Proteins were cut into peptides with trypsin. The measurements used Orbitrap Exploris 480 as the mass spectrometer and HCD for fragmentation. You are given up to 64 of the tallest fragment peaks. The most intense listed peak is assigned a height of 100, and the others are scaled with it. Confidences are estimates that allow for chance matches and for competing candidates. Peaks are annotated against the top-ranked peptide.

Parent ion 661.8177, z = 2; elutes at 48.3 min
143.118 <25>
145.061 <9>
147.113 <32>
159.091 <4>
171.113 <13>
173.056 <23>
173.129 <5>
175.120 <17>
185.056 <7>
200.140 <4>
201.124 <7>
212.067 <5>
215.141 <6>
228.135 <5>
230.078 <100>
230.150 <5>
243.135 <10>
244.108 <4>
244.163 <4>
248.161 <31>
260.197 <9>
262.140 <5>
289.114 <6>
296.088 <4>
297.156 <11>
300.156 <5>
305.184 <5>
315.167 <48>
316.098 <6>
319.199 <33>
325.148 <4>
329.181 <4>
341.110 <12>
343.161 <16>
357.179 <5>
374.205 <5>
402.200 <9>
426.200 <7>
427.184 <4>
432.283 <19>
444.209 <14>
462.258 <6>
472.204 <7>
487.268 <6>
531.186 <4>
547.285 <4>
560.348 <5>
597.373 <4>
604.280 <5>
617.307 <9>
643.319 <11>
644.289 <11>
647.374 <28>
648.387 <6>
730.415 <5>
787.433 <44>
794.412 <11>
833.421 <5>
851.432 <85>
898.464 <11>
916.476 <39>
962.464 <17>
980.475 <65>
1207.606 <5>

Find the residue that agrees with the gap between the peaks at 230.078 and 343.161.
Peak-to-peak difference 113.083; matches leucine or isoleucine (L/I), residue mass 113.084.

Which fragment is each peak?
y1 = 147.113, y2 = 248.161, y3 = 319.199, y4 = 432.283, y6 = 647.374, y7 = 794.412, y8 = 851.432, y9 = 980.475, y10^2 = 547.285, y12 = 1207.606, b2 = 173.056, b3 = 230.078, b4 = 343.161, b5 = 472.204, y2-H2O = 230.150, y7-CH4SO = 730.415, y8-CH4SO = 787.433, y8-H2O = 833.421, y9-CH4SO = 916.476, y9-H2O = 962.464, b3-H2O = 212.067, b4-H2O = 325.148, a2 = 145.061, a4 = 315.167, a5 = 444.209, int. GL-CO = 143.118, int. GL = 171.113, int. LE-CO = 215.141, int. GGL = 228.135, int. LE = 243.135, int. GLE = 300.156, int. SQL = 329.181, int. GGLE = 357.179

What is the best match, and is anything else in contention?
N[Deamidated]GGLEGM[Oxidation]SQLATK
Assignment confidence: firm

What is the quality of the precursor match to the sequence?
Error +1.9 ppm vs. calculated m/z 661.8165.

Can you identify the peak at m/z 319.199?
What appears at m/z 319.199 is y3, namely the last 3 residues (ATK), charge 1+.

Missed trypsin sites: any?
None.

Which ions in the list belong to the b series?
b2, b3, b4 and b5.